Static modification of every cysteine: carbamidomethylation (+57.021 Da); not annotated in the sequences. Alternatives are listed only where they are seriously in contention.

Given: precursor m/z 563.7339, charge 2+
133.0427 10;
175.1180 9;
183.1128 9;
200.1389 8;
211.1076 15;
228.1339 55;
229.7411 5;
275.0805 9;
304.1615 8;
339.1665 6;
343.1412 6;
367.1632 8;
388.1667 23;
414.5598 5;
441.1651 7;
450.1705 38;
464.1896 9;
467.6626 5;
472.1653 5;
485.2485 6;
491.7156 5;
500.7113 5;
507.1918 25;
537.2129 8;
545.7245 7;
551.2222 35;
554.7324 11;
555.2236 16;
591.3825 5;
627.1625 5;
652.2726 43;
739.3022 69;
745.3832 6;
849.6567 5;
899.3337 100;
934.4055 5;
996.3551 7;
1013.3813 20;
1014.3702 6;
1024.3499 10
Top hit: LNCSTSCER
Conf.: 0.99
Lower-ranked matches: nothing close
Modified residues: only the fixed ones
Intensity explained: 81%
Backbone bonds with an ion: 8 of 8
Observed mass: 1125.453 Da
Order not fixed by the main ion series: none
Fragment annotation:
133.0427 10 = immonium C(cam);
175.1180 9 = y1;
183.1128 9 = ?;
200.1389 8 = a2;
211.1076 15 = b2-NH3;
228.1339 55 = b2;
229.7411 5 = ?;
275.0805 9 = internal NC;
304.1615 8 = y2;
339.1665 6 = ?;
343.1412 6 = ?;
367.1632 8 = ?;
388.1667 23 = b3;
414.5598 5 = ?;
441.1651 7 = y7-H2O^2+;
450.1705 38 = y7^2+;
464.1896 9 = y3;
467.6626 5 = ?;
472.1653 5 = ?;
485.2485 6 = ?;
491.7156 5 = ?;
500.7113 5 = ?;
507.1918 25 = y8^2+;
537.2129 8 = ?;
545.7245 7 = ?;
551.2222 35 = y4;
554.7324 11 = prec-H2O^2+;
555.2236 16 = prec-NH3^2+;
591.3825 5 = ?;
627.1625 5 = ?;
652.2726 43 = y5;
739.3022 69 = y6;
745.3832 6 = ?;
849.6567 5 = ?;
899.3337 100 = y7;
934.4055 5 = ?;
996.3551 7 = y8-NH3;
1013.3813 20 = y8;
1014.3702 6 = ?;
1024.3499 10 = ?

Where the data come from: Conditions of this sample: run type: standard. Ions fragmented via HCD. These are synthetic peptides, not a digest.